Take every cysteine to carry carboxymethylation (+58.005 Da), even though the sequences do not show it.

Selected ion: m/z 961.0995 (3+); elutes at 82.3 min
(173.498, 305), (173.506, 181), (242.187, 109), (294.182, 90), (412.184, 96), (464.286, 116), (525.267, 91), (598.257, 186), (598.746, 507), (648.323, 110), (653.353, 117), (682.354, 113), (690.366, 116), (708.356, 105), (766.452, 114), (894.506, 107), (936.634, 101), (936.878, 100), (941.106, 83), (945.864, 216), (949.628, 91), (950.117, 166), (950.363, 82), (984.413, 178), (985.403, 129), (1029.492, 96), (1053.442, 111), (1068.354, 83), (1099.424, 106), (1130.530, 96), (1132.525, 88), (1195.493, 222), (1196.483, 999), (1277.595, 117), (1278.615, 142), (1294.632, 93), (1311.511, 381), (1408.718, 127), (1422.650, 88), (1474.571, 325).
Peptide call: LKPENAIQNNDGLYDPDCDEN[+0.9840]GLFK
ID confidence: very likely
Modifications: deamidation on N21
Elemental formula: C123H185N31O47S
Calculated monoisotopic mass: 2880.2760 Da
Matched intensity: 57%
Order not fixed by the main ion series: L1-K2, P3-A6, N9-G12, C18-D19, E20-N21, G22-L23, F24-K25
Interpreted peaks: y2 = 294.182; y4 = 464.286; y6 = 708.356; y8 = 984.413; y9 = 1099.424; y10 = 1196.483; y10++ = 598.746; y11 = 1311.511; y12 = 1474.571; b2 = 242.187; b6 = 653.353; b7 = 766.452; b8 = 894.506; b12 = 1294.632; y17-H2O++ = 985.403; b12-NH3 = 1277.595; int. PENA = 412.184; int. PENAI = 525.267

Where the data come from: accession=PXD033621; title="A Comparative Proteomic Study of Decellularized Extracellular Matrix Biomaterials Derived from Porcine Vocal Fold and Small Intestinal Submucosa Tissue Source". Sample from Sus scrofa. Experimental condition: material: vocal fold; treatment: decellularized. The protein sample was treated with trypsin for digestion. Run on Orbitrap Fusion.